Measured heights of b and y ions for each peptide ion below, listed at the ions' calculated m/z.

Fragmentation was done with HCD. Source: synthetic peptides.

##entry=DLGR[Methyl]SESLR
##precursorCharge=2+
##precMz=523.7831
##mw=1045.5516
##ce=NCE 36
m/z                 Relative intensity  label
-----------------------------------------------------------
872.447             9                   b8
759.363             16                  b7
672.331             9                   b6
591.310             23                  y5
504.278             5                   y4
466.270             100                 y8++
456.257             2                   b4
409.728             4                   y7++
375.235             9                   y3
286.140             1                   b3
229.118             7                   b2
175.119             30                  y1

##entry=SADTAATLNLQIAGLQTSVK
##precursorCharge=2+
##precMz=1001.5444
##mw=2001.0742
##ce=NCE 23
m/z                 Relative intensity  label
-----------------------------------------------------------
1669.875            2                   b17
1627.938            5                   y16
1568.828            5                   b16
1556.901            27                  y15
1485.864            48                  y14
1440.769            5                   b15
1384.816            40                  y13
1327.685            2                   b14
1271.732            100                 y12
1270.664            15                  b13
1199.627            22                  b12
1157.689            38                  y11
1086.543            15                  b11
1044.605            65                  y10
958.484             40                  b10
916.546             50                  y9
864.996             2                   y17++
845.400             15                  b9
803.462             88                  y8
778.954             5                   y15++
732.425             83                  y7
731.357             25                  b8
675.404             12                  y6
618.273             27                  b7
562.320             35                  y5
517.225             32                  b6
446.188             27                  b5
434.261             25                  y4
375.151             10                  b4
333.213             15                  y3
274.103             5                   b3
246.181             5                   y2
147.113             10                  y1

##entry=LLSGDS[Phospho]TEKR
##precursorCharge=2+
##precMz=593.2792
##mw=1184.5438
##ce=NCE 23
m/z                 Relative intensity  label
-----------------------------------------------------------
1011.439            5                   b9
959.383             52                  y8
883.344             11                  b8
872.351             11                  y7
700.303             10                  y5
536.737             21                  y9++
533.304             4                   y4
486.256             8                   b5
480.195             100                 y8++
436.679             4                   y7++
314.207             5                   b3
303.214             14                  y2
227.175             27                  b2
175.119             8                   y1

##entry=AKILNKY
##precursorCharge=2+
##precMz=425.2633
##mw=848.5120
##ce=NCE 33
m/z                 Relative intensity  label
-----------------------------------------------------------
668.445             15                  b6
650.387             63                  y5
540.350             13                  b5
537.303             56                  y4
426.307             37                  b4
424.219             76                  y3
389.745             15                  y6++
313.223             47                  b3
310.176             100                 y2
200.139             68                  b2
182.081             84                  y1

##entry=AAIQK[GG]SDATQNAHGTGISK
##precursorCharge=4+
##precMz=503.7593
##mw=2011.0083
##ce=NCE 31
m/z                 Relative intensity  label
-----------------------------------------------------------
1113.565            4                   y11
1012.517            7                   y10
884.458             29                  y9
878.932             4                   y16++
828.421             4                   b7
814.903             47                  y15++
770.416             18                  y8
699.378             45                  y7
693.834             100                 y14++
650.318             63                  y13++
647.664             11                  y18+++
626.362             6                   b5
623.985             51                  y17+++
622.642             3                   b18+++
593.631             3                   b17+++
592.805             74                  y12++
586.291             49                  y16+++
562.320             46                  y6
557.286             81                  y11++
555.936             14                  b16+++
543.604             40                  y15+++
536.929             5                   b15+++
506.762             25                  y10++
505.298             7                   y5
442.733             18                  y9++
414.714             2                   b7++
404.250             10                  y4
395.539             3                   y12+++
385.711             7                   y8++
384.224             9                   b4
371.860             3                   y11+++
350.193             19                  y7++
347.229             3                   y3
313.685             6                   b5++
256.166             20                  b3
234.145             48                  y2
147.113             28                  y1
143.081             61                  b2

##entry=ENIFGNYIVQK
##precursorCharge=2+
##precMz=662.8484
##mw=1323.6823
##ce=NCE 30
m/z                 Relative intensity  label
-----------------------------------------------------------
1081.604            20                  y9
968.520             100                 y8
838.373             2                   b7
821.452             88                  y7
764.430             13                  y6
650.387             10                  y5
487.324             13                  y4
484.764             5                   y8++
374.240             33                  y3
357.177             20                  b3
275.171             18                  y2
244.093             86                  b2
147.113             12                  y1

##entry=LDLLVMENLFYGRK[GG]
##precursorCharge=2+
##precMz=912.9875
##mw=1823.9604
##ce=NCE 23
m/z                 Relative intensity  label
-----------------------------------------------------------
1370.688            40                  y10
1351.697            14                  b11
1271.620            100                 y9
1188.633            9                   b10
1140.580            49                  y8
1041.565            31                  b9
1011.537            39                  y7
928.481             13                  b8
897.494             12                  y6
856.445             18                  y13++
814.438             17                  b7
798.932             20                  y12++
784.410             63                  y5
742.390             20                  y11++
685.395             14                  b6
637.342             45                  y4
554.355             36                  b5
474.278             64                  y3
455.286             32                  b4
417.257             8                   y2
342.202             39                  b3
261.156             23                  y1

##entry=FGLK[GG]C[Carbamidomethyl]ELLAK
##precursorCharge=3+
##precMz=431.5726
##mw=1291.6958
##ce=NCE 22
m/z                 Relative intensity  label
-----------------------------------------------------------
975.529             2                   y7
962.476             7                   b7
849.392             17                  b6
733.391             36                  y6
720.350             6                   b5
573.321             100                 y9++
560.319             16                  b4
544.810             48                  y8++
538.284             4                   b8++
488.268             32                  y7++
481.742             12                  b7++
444.318             60                  y4
425.200             15                  b6++
367.199             20                  y6++
360.679             12                  b5++
331.234             57                  y3
318.181             15                  b3
287.184             1                   y5++
280.663             24                  b4++
222.663             6                   y4++
218.150             29                  y2
205.097             19                  b2
166.121             1                   y3++
147.113             22                  y1

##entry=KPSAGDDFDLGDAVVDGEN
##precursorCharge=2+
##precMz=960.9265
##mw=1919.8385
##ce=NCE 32
m/z                 Relative intensity  label
-----------------------------------------------------------
1659.750            2                   b17
1602.728            9                   b16
1487.701            29                  b15
1388.633            75                  b14
1289.564            93                  b13
1218.527            44                  b12
1103.500            15                  b11
1046.479            39                  b10
988.458             3                   y10
933.395             75                  b9
875.374             1                   y9
818.368             22                  b8
694.820             7                   b14++
671.299             30                  b7
645.286             46                  b13++
632.289             7                   y6
609.767             100                 b12++
556.273             19                  b6
533.220             41                  y5
523.743             17                  b10++
467.201             12                  b9++
441.246             5                   b5
434.152             34                  y4
384.224             10                  b4
319.125             22                  y3
313.187             5                   b3
262.103             18                  y2
226.155             18                  b2
133.061             90                  y1